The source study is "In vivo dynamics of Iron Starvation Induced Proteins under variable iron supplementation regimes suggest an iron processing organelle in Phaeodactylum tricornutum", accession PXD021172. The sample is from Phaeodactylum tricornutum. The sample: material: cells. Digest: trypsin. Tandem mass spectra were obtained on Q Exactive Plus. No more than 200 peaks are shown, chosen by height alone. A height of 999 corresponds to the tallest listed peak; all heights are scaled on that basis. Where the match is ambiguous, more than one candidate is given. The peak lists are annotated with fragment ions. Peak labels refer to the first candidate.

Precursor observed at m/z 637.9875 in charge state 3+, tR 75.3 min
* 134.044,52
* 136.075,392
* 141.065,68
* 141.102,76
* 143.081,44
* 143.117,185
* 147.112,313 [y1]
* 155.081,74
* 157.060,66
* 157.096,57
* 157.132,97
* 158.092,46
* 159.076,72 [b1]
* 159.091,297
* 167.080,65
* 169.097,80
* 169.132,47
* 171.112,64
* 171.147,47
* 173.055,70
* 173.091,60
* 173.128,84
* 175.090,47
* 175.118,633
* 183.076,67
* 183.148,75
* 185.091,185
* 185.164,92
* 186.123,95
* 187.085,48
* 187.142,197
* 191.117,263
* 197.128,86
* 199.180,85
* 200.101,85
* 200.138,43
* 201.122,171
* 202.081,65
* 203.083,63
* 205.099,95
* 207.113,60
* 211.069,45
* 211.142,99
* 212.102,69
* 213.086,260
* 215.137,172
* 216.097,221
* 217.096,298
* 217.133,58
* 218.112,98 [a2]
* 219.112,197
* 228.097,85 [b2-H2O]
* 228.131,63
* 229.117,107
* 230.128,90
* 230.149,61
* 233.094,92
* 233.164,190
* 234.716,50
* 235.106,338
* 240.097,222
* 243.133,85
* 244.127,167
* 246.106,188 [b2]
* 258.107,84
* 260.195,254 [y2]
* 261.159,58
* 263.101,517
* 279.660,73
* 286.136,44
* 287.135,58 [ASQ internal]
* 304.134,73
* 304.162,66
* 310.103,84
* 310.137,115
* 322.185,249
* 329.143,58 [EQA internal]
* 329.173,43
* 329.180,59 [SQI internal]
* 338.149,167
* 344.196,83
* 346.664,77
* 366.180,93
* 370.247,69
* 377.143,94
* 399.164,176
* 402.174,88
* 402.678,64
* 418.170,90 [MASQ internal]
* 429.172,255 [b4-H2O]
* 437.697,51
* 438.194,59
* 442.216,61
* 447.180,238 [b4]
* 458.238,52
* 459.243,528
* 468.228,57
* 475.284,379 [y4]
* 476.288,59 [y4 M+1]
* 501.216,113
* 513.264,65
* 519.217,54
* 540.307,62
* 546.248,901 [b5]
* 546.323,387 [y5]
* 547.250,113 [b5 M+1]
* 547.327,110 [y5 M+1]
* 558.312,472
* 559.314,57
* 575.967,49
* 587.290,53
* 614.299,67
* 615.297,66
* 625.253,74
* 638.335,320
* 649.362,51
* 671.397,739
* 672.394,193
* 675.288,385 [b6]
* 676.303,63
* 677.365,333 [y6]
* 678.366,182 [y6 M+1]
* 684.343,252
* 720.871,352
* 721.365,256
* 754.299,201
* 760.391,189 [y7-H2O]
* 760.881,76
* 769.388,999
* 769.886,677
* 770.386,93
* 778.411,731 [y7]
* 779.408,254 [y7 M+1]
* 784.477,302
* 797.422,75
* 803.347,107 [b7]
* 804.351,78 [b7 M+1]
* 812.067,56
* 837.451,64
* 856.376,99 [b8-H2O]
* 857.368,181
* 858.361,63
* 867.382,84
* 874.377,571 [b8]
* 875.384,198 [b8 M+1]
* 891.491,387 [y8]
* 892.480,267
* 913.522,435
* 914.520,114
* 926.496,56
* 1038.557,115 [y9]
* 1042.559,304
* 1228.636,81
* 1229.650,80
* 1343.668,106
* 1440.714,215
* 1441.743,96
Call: (cam)-TSSNVEQAFLTMASQIK [probable]
Modifications: carbamidomethylation on the N-terminus | Elemental formula: C81H134N22O29S | Monoisotopic mass: 1910.9408 Da | Error: -0.1 ppm | Measured neutral mass: 1910.941 Da